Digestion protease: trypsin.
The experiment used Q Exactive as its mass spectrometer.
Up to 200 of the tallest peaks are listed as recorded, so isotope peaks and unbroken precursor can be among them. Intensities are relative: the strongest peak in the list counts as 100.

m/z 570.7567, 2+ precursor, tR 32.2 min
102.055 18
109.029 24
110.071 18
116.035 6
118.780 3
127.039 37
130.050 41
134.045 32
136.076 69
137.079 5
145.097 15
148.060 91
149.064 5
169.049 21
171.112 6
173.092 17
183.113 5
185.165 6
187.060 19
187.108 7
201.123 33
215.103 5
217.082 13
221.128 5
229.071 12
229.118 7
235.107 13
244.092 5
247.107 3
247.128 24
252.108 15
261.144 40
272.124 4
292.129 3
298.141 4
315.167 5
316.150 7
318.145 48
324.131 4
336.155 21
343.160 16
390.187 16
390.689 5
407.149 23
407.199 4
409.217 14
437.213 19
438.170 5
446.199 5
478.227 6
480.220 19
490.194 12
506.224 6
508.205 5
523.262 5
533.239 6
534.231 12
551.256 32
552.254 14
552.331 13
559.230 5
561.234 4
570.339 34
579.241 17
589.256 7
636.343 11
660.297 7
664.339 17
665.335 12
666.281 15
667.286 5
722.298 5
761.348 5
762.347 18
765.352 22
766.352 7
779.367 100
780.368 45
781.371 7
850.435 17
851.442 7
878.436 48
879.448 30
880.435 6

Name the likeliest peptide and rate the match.
#1 ATYAGDVTDID - confident

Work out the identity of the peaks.
116.035 [y1-H2O]; 134.045 [y1]; 136.076 [Y immonium]; 137.079 [Y immonium isotope]; 145.097 [a2]; 173.092 [b2]; 229.118 [y2-H2O]; 244.092 [AGD internal]; 247.128 [y2]; 272.124 [GDV internal]; 292.129 [YAG internal]; 298.141 [DVT-H2O internal]; 316.150 [DVT internal]; 318.145 [b3-H2O]; 336.155 [b3]; 343.160 [AGDV internal]; 446.199 [b5-H2O]; 561.234 [b6-H2O]; 579.241 [b6]; 660.297 [b7-H2O]; 761.348 [b8-H2O]

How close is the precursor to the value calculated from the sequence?
The deviation from the calculated m/z of 570.7564 is +0.5 ppm.

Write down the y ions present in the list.
y1 and y2.

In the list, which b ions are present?
b2, b3 and b6.

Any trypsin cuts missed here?
Count: 0.